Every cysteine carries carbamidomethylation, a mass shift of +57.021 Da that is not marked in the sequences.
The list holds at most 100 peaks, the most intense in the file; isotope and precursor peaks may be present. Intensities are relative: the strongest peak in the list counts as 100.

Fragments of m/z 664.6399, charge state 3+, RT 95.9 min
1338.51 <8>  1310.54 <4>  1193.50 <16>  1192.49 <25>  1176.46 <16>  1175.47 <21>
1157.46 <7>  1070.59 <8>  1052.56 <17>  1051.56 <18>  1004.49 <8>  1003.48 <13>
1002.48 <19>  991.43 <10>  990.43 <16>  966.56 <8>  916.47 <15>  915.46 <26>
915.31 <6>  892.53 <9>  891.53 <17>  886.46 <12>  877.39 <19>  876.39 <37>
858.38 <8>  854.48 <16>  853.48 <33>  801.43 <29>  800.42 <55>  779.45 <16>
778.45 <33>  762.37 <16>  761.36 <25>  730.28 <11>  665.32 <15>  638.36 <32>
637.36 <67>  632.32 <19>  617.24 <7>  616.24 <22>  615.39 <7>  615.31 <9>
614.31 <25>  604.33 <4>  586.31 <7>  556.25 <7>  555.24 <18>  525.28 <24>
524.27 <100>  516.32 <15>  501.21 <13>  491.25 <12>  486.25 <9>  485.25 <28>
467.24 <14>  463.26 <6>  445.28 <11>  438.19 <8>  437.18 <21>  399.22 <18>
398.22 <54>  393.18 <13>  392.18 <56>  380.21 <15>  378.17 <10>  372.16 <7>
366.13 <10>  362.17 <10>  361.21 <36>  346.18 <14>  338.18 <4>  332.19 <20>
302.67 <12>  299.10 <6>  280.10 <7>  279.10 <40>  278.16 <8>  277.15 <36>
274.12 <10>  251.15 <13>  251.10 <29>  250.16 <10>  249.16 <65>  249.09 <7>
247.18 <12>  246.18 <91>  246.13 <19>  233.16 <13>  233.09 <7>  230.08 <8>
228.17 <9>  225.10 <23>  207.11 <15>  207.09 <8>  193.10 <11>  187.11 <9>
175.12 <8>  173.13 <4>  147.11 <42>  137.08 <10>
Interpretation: FLHSFEDNSDYIYDVK
Assignment confidence: 0.99
Lower-ranked matches: -
Mods: none
Theoretical neutral mass: 1990.8949 Da
Matched intensity: 72%
Backbone bonds with an ion: 13 of 15
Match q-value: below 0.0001
Peak assignments:
147.11,y1+
246.18,y2+
361.21,y3+
524.27,y4+
637.36,y5+
800.42,y6+
915.46,y7+
1002.48,y8+
398.22,b3+
485.25,b4+
632.32,b5+
761.36,b6+
876.39,b7+
990.43,b8+
1192.49,b10+
228.17,y2-H2O+
380.21,b3-H2O+
467.24,b4-H2O+
614.31,b5-H2O+
858.38,b7-H2O+
1175.47,b10-NH3+
1338.51,b11-NH3+
233.16,a2+
604.33,a5+
207.09,internal-HS-H2O
225.10,internal-HS
230.08,internal-DN
249.16,internal-YI-CO
251.10,internal-DY-CO
251.15,internal-LH
277.15,internal-YI
279.10,internal-DY
338.18,internal-LHS
366.13,internal-SDY
372.16,internal-HSF
378.17,internal-YDV
392.18,internal-DYI
491.25,internal-IYDV
501.21,internal-HSFE
555.24,internal-DYIY
247.18,y2+ 13C
250.16,internal-YI-CO 13C
278.16,internal-YI 13C
280.10,internal-DY 13C
393.18,internal-DYI 13C
399.22,b3+ 13C
486.25,b4+ 13C
525.28,y4+ 13C
556.25,internal-DYIY 13C
615.31,b5-H2O+ 13C
638.36,y5+ 13C
762.37,b6+ 13C
801.43,y6+ 13C
877.39,b7+ 13C
991.43,b8+ 13C
1003.48,y8+ 13C
1004.49,y8+ 13C2
1176.46,b10-NH3+ 13C

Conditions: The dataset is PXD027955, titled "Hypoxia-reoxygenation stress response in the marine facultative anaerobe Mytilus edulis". Taxon: Mytilus edulis. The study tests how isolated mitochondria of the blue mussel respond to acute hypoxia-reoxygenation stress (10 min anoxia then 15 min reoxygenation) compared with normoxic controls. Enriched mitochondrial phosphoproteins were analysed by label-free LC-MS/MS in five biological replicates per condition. Sample conditions: material: digestive gland mitochondria; extract: phosphoprotein enrichment; treatment: normoxic control. Digestion protease: trypsin. Instrument = Q Exactive.